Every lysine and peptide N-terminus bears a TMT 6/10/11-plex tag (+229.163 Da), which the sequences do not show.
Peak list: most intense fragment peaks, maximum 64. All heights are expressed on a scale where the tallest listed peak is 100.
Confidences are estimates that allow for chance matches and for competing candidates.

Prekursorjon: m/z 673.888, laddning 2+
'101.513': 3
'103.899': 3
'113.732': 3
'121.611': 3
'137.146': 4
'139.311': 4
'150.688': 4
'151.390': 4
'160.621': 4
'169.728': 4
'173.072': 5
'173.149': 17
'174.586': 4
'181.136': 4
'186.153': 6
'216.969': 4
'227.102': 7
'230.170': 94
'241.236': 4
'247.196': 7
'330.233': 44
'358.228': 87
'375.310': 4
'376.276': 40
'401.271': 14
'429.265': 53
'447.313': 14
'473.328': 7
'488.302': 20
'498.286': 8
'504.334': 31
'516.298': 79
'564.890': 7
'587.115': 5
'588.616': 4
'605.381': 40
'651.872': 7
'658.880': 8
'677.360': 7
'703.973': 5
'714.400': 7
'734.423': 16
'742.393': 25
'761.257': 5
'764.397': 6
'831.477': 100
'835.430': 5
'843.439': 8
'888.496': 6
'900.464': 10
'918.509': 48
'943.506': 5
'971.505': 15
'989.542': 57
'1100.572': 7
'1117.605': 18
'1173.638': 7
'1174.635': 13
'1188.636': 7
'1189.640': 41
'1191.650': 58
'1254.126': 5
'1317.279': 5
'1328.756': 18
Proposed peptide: QASPETGAK (high, 99%)
Elemental formula: C52[13C]8H101N13[15N]2O19
Calculated mass: 1345.7607 Da
Backbone bonds with an ion: 8 of 8
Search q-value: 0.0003
Residues whose order the peaks leave open: none
Labelled peaks:
'101.513': 3 (?)
'103.899': 3 (?)
'113.732': 3 (?)
'121.611': 3 (?)
'137.146': 4 (?)
'139.311': 4 (?)
'150.688': 4 (?)
'151.390': 4 (?)
'160.621': 4 (?)
'169.728': 4 (?)
'173.072': 5 (?)
'173.149': 17 (?)
'174.586': 4 (?)
'181.136': 4 (?)
'186.153': 6 (?)
'216.969': 4 (?)
'227.102': 7 (PE internal)
'230.170': 94 (cleaved tag)
'241.236': 4 (?)
'247.196': 7 (?)
'330.233': 44 (a1)
'358.228': 87 (b1)
'375.310': 4 (?)
'376.276': 40 (y1)
'401.271': 14 (a2)
'429.265': 53 (b2)
'447.313': 14 (y2)
'473.328': 7 (?)
'488.302': 20 (a3)
'498.286': 8 (b3-H2O)
'504.334': 31 (y3)
'516.298': 79 (b3)
'564.890': 7 (?)
'587.115': 5 (?)
'588.616': 4 (?)
'605.381': 40 (y4)
'651.872': 7 (?)
'658.880': 8 (?)
'677.360': 7 (?)
'703.973': 5 (?)
'714.400': 7 (a5)
'734.423': 16 (y5)
'742.393': 25 (b5)
'761.257': 5 (?)
'764.397': 6 (?)
'831.477': 100 (y6)
'835.430': 5 (?)
'843.439': 8 (b6)
'888.496': 6 (?)
'900.464': 10 (b7)
'918.509': 48 (y7)
'943.506': 5 (a8)
'971.505': 15 (b8)
'989.542': 57 (y8)
'1100.572': 7 (?)
'1117.605': 18 (?)
'1173.638': 7 (?)
'1174.635': 13 (?)
'1188.636': 7 (?)
'1189.640': 41 (?)
'1191.650': 58 (?)
'1254.126': 5 (?)
'1317.279': 5 (?)
'1328.756': 18 (?)

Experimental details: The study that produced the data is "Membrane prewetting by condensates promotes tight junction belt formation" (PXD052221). This one is from Canis lupus familiaris. Experimental condition: strain: MDCK-II. Digestion protease: trypsin. MS/MS acquired on Orbitrap Fusion Lumos.